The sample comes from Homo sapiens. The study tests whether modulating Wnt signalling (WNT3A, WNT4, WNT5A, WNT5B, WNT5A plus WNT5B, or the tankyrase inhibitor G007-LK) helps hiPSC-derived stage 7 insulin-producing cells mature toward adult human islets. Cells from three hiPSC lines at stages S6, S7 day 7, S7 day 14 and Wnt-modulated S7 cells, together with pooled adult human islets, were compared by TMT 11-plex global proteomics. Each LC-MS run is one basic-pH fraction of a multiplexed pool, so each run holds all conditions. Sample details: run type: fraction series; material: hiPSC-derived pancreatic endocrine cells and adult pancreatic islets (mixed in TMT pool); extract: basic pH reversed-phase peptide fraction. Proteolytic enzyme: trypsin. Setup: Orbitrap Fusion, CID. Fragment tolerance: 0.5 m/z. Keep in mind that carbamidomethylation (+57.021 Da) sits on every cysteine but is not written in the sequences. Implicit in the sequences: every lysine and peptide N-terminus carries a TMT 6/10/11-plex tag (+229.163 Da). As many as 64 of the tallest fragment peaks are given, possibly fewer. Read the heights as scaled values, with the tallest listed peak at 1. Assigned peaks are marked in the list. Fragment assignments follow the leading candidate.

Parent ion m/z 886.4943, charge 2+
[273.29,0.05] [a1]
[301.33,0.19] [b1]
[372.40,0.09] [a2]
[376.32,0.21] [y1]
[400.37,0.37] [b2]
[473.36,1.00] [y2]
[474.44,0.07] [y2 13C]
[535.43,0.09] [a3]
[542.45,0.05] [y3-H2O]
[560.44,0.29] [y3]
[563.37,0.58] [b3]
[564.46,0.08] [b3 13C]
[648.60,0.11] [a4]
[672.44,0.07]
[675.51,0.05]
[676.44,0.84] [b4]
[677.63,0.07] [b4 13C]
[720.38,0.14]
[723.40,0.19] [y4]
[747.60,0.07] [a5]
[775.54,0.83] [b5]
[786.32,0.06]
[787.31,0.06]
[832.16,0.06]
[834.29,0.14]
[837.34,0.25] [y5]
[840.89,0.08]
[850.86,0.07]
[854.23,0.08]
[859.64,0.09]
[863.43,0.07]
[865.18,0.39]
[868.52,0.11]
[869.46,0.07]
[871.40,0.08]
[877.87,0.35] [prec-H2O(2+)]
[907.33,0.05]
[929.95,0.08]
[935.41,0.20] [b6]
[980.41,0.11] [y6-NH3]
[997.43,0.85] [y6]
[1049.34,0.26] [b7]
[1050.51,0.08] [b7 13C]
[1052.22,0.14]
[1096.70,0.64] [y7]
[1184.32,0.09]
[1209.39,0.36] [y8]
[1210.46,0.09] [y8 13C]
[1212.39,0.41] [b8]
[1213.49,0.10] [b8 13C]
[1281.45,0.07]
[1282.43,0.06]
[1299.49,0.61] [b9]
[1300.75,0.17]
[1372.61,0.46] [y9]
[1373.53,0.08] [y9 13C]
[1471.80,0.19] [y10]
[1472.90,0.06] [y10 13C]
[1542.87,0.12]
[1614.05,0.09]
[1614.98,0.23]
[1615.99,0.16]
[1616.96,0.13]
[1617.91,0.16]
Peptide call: AVYLVCNYSPK [secure, 99%]
Modifications: only the fixed ones | Formula: C76[13C]8H132N16[15N]2O21S | Calculated monoisotopic mass: 1770.9744 Da | Share of listed intensity explained: 76% | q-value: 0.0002 | Source protein: Cysteine-rich secretory protein LCCL domain-containing 1 (CRISPLD1, Q9H336) | Protein positions: 199-209 | Order not shown by the fragments: none